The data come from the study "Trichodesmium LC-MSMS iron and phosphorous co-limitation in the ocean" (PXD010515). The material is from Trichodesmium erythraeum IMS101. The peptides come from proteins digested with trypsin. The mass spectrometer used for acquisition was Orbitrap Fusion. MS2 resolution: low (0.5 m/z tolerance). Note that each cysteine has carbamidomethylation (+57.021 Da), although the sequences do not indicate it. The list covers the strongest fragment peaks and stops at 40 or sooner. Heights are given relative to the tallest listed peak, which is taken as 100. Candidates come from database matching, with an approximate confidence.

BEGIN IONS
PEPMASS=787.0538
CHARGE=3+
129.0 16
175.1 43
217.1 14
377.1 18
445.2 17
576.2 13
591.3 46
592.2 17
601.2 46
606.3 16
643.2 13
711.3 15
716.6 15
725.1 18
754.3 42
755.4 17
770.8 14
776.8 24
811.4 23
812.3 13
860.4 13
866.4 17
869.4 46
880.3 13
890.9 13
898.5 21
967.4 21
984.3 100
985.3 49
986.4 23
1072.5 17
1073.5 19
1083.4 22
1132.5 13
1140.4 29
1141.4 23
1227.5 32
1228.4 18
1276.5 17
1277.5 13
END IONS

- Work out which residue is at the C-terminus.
  Arginine, written R.

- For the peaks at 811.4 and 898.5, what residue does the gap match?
  Measured gap 87.1 versus residue mass 87.0: a match to serine (S).

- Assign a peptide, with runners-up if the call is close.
  KPLDFPISSFSGVDDYTISDR (confidence 0.99)

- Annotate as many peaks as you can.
  175.1 → y1
377.1 → y3
591.3 → y5
592.2 → y5 M+1
601.2 → b5
754.3 → y6
755.4 → y6 M+1
811.4 → b7
812.3 → b7 M+1
869.4 → y7
880.3 → y16++
898.5 → b8
967.4 → b9-H2O or y8-NH3
984.3 → y8
985.3 → y8 M+1
1083.4 → y9
1132.5 → b10
1140.4 → y10
1141.4 → y10 M+1
1227.5 → y11
1228.4 → y11 M+1
1276.5 → b12
1277.5 → b12 M+1

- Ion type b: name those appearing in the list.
  b5, b7, b8, b10 and b12.